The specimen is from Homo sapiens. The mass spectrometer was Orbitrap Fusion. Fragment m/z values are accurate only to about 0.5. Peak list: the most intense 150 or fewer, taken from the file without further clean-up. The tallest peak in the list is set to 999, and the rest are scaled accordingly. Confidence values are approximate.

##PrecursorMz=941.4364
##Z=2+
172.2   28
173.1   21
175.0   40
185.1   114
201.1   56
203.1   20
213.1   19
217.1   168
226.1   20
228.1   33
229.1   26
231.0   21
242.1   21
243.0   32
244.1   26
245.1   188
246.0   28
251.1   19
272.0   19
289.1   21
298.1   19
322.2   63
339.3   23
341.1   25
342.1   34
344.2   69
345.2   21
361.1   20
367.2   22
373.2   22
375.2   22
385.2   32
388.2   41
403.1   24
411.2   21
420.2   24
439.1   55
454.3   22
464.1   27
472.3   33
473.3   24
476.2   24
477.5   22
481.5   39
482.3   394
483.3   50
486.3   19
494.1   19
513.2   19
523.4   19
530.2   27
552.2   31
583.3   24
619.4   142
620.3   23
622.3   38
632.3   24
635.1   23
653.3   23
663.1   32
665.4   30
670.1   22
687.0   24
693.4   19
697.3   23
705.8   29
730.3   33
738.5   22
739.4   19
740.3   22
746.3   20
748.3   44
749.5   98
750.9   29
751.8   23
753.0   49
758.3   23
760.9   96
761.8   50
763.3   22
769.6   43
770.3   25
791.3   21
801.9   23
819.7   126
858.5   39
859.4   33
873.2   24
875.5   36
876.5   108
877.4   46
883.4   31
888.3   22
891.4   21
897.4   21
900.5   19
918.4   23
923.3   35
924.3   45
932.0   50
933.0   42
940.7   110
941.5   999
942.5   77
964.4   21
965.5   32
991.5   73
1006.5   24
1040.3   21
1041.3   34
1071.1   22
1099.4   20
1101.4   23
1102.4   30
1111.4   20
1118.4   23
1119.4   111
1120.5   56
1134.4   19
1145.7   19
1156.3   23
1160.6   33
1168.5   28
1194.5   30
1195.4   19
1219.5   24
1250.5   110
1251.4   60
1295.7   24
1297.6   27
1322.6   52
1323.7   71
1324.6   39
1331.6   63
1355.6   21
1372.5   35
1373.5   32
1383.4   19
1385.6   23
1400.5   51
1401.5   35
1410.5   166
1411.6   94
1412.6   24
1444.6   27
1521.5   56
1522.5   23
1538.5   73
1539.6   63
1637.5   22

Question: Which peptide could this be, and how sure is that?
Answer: MLVQC[Carbamidomethyl]MQDQEHPSIR[Label:13C(6)15N(4)]
Confidence: 99%

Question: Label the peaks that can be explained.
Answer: 185.1 is y1 | 298.1 is y2 | 385.2 is y3 | 482.3 is y4 | 619.4 is y5 | 748.3 is y6 | 876.5 is y7 | 439.1 is y7++ | 991.5 is y8 | 1119.4 is y9 | 1250.5 is y10 | 1410.5 is y11 | 705.8 is y11++ | 1538.5 is y12 | 819.7 is y13++ | 245.1 is b2 | 344.2 is b3 | 472.3 is b4 | 632.3 is b5 | 763.3 is b6 | 891.4 is b7 | 1134.4 is b9 | 1400.5 is b11 | 367.2 is y3-H2O | 730.3 is y6-H2O | 1101.4 is y9-H2O | 760.9 is y12-H2O++ | 454.3 is b4-H2O | 746.3 is b6-NH3 | 1383.4 is b11-NH3 | 217.1 is a2 | 1372.5 is a11 | 483.3 is y4 isotope | 620.3 is y5 isotope | 877.4 is y7 isotope | 1120.5 is y9 isotope | 1251.4 is y10 isotope | 1401.5 is b11 isotope | 1411.6 is y11 isotope | 1539.6 is y12 isotope